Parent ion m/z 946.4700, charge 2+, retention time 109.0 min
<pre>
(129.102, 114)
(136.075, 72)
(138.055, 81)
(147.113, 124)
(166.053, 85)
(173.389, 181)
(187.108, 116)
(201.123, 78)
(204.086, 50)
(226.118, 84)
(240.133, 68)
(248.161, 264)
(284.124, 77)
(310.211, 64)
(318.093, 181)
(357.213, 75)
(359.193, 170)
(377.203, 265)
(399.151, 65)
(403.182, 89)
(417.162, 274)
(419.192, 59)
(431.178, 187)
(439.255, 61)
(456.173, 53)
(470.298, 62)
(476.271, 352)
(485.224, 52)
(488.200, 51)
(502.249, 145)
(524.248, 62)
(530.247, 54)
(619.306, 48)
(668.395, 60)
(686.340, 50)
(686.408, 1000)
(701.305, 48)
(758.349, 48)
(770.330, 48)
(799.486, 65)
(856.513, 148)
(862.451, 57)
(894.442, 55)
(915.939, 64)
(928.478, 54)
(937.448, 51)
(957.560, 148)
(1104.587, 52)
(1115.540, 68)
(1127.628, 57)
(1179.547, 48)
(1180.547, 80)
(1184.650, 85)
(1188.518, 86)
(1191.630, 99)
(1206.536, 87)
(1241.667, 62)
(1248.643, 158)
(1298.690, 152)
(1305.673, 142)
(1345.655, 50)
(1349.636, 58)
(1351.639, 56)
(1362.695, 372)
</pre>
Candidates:
- VSDDLGGGSM[Oxidation]TGLPIVETK	99%
Modified residues: oxidation on M10
Formula: C79H134N20O31S
Theoretical neutral mass: 1890.9245 Da
Intensity explained: 74%
Bond coverage: 15 of 18
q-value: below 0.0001
Observed mass: 1890.925 Da
Stretches of unproven order: V1-S2, P14-I15
Peak labels:
ion	m/z
y1-H2O	129.102
y1	147.113
b2	187.108
y2	248.161
b3-H2O	284.124
internal-PIV	310.211
internal-SDD	318.093
y3-H2O	359.193
y3	377.203
b4-H2O	399.151
b4	417.162
internal-SDDL	431.178
internal-PIVE	439.255
y4	476.271
a5	502.249
b5	530.247
y6-H2O	668.395
y6	686.408
b8	701.305
b9-H2O	770.330
y7	799.486
y8	856.513
y9	957.560
y10	1104.587
y11-CH4SO	1127.628
y12-CH4SO	1184.650
b13-H2O	1188.518
y11	1191.630
b13	1206.536
y13-CH4SO	1241.667
y12	1248.643
y14-CH4SO	1298.690
y13	1305.673
y14-NH3	1345.655
y14	1362.695

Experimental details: The protease used was trypsin. Spectra were recorded on Orbitrap Fusion using HCD fragmentation.